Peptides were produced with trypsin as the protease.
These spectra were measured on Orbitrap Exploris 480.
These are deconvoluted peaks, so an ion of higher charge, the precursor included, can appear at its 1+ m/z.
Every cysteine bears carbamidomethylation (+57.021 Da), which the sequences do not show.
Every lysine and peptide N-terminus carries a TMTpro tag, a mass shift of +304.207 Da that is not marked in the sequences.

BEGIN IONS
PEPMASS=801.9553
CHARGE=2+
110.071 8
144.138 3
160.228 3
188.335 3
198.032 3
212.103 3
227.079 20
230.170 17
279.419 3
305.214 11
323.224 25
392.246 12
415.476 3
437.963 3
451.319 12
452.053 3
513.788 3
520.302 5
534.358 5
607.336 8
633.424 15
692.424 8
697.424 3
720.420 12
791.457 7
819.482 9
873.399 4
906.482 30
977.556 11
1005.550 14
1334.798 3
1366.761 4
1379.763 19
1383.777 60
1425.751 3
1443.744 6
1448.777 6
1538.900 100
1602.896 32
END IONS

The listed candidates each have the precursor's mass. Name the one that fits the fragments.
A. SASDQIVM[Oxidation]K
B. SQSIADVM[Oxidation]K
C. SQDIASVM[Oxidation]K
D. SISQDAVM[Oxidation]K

B: SQSIADVM[Oxidation]K. Matched b and y fragment ions: 5 for A, 9 for B, 6 for C and 6 for D.

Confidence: 99%
Fragment ions: y1 +K 451.319, y3 +VM[Oxidation] 697.424, b1 +S 392.246, b2 +Q 520.302, b3 +S 607.336, b4 +I 720.420, b5 +A 791.457, b6 +D 906.482, b7 +V 1005.550, y2-CH4SO 534.358, y3-CH4SO 633.424, y5-CH4SO 819.482, a4 692.424, a7 977.556, parent 1602.896, cleaved tag 305.214